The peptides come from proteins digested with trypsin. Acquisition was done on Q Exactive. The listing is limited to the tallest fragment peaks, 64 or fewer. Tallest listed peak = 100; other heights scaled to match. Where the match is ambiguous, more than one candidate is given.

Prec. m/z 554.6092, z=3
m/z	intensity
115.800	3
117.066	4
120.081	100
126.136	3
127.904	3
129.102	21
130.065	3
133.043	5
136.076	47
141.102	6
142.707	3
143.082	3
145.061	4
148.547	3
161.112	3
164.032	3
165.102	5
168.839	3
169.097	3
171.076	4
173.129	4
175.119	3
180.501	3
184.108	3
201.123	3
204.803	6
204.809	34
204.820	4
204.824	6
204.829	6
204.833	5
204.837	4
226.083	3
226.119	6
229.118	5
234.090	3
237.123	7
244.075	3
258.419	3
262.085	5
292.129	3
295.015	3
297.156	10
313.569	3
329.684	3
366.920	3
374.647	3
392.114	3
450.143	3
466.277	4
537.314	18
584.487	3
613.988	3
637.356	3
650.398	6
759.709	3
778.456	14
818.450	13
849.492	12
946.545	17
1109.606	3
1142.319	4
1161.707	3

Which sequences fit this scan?
SGFC[Carbamidomethyl]TYPAGAIAYRK, 99%

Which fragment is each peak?
a_2 = 117.07, imm F = 120.08, y_1-H2O = 129.10, imm C(cam) = 133.04, imm Y = 136.08, int. PA-CO = 141.10, b_2 = 145.06, int. PA = 169.10, int. PAG = 226.12, int. C[Carbamidomethyl]T-CO = 234.09, int. C[Carbamidomethyl]T-H2O = 244.08, int. C[Carbamidomethyl]T = 262.09, b_3 = 292.13, int. PAGA = 297.16, y_3 = 466.28, y_4 = 537.31, y_5 = 650.40, y_7 = 778.46, y_8 = 849.49, y_9 = 946.55, y_10 = 1109.61

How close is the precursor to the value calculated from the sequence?
m/z calculated: 554.6083. Resulting error: +1.6 ppm.

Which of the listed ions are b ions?
b2 and b3.

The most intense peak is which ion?
m/z 120.081 is assigned as imm F, that is, the immonium ion of phenylalanine.